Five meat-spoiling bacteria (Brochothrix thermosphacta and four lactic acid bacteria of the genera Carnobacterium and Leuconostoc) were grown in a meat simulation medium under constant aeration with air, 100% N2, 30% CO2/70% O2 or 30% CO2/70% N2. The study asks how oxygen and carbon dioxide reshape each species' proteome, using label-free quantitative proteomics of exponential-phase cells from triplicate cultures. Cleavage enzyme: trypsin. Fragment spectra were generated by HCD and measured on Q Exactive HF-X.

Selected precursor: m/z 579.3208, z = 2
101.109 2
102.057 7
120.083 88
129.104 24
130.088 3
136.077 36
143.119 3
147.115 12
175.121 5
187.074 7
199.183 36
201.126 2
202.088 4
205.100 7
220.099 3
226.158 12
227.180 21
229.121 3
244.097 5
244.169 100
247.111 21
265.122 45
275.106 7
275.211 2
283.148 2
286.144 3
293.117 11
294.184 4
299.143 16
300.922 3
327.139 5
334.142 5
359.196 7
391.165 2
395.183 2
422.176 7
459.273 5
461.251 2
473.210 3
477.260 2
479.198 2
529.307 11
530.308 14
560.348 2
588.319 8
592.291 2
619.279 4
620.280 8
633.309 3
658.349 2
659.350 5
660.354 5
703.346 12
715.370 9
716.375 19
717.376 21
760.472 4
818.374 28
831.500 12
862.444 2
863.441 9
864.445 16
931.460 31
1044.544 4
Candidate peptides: {"LLIDDEGQVR": "almost certain"}
Modified residues: none
Monoisotopic mass: 1156.6088 Da
Precursor error: +15.7 ppm
Explained intensity: 21%
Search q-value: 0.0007
Order taken from the database: G7-V9
Peak assignments: 102.057 is immonium E; 175.121 is y1; 199.183 is a2; 227.180 is b2; 459.273 is y4; 588.319 is y5; 703.346 is y6; 818.374 is y7; 931.460 is y8; 1044.544 is y9
Another precursor seems to contribute: EYFGEGIDPK/2 at m/z 577.78, with 147.115 is y1; 244.169 is y2; 293.117 is b2; 359.196 is y3; 529.307 is y5; 658.349 is y6; 715.370 is y7; 862.444 is y8